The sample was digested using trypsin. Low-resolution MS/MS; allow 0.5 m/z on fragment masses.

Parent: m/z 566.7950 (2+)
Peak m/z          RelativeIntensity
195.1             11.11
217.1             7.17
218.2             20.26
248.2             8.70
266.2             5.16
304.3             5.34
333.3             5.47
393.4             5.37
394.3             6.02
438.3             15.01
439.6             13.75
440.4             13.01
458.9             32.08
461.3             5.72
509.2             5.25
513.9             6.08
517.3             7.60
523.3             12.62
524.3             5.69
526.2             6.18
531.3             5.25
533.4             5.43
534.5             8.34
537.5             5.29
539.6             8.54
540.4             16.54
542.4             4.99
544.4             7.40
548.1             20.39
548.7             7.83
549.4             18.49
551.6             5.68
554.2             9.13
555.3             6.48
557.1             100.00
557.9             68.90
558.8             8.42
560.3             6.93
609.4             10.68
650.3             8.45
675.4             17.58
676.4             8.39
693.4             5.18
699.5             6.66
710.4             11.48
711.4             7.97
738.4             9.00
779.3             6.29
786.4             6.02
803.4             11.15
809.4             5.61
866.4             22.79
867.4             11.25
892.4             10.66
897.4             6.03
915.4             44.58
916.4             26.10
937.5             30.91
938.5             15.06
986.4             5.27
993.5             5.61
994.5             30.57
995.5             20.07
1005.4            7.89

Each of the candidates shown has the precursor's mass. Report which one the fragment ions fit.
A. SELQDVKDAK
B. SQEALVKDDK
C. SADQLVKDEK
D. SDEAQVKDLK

Selected: A, SELQDVKDAK.

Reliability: high, 99%
What each peak is:
ion	m/z
b2	217.1
y2	218.2
y3	333.3
y8++	458.9
y4	461.3
y9++	523.3
y5-H2O	542.4
y5	560.3
y6	675.4
y6 13C	676.4
y7-NH3	786.4
y7	803.4
b8-H2O	897.4
b8	915.4
b9	986.4